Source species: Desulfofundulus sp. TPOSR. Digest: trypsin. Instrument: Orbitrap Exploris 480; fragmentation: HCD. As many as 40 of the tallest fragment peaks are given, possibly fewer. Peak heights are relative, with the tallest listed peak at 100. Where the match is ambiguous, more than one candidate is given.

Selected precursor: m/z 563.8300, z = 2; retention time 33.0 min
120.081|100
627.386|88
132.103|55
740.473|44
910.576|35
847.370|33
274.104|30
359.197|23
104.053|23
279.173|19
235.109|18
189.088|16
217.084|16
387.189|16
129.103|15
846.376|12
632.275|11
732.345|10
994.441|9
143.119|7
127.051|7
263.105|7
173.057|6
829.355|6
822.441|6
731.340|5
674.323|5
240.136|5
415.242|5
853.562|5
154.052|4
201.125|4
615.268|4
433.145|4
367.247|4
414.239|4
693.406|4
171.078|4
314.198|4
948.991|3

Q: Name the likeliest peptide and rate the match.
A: {"SEGIIPLREL": "99%"}

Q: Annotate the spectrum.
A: 627.386 y5, 132.103 y1, 740.473 y6, 910.576 y8, 274.104 b3, 359.197 a4, 189.088 a2, 217.084 b2, 387.189 b4, 853.562 y7, 367.247 internal PLR, 314.198 y5^2+

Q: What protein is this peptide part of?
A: 4-hydroxy-3-methylbut-2-enyl diphosphate reductase (ispH, A0A1M6HHQ0, Desulfofundulus thermosubterraneus), residues 368 to 377.